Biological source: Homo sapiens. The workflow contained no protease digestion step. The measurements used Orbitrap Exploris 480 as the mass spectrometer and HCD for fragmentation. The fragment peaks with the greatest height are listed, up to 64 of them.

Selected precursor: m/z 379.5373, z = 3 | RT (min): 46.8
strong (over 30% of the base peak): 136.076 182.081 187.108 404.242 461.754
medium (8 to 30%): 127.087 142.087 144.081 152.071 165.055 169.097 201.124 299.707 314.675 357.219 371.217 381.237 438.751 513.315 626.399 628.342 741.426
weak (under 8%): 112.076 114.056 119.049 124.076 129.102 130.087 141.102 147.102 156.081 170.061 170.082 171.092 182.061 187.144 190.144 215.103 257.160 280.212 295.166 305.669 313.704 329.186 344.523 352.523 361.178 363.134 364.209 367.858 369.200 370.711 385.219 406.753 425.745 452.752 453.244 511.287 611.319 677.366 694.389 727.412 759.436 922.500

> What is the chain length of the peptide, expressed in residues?
The peptide has 9 residues.

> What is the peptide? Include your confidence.
DVDIRKDLY - secure, 99%

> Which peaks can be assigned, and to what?
136.076: imm. Y | 182.081: y1 | 187.108: a2 | 215.103: b2 | 295.166: y2 | 364.209: b6 2+ | 385.219: int DIR | 404.242: y6 2+ | 452.752: y7-H2O 2+ | 453.244: y7-NH3 2+ | 461.754: y7 2+ | 511.287: y8 2+ | 513.315: int DIRK | 677.366: y5-NH3 | 694.389: y5 | 727.412: b6 | 922.500: y7

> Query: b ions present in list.
b2 and b6.

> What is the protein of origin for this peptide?
Actin, cytoplasmic 2 (ACTG1, P63261), residues 286 to 294 (other genes whose proteins hold it: 7).

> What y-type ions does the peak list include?
y1, y2, y5, y6, y7 and y8.

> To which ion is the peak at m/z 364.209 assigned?
You are looking at b6 2+ at m/z 364.209, which corresponds to the first 6 residues (DVDIRK), charge 2+.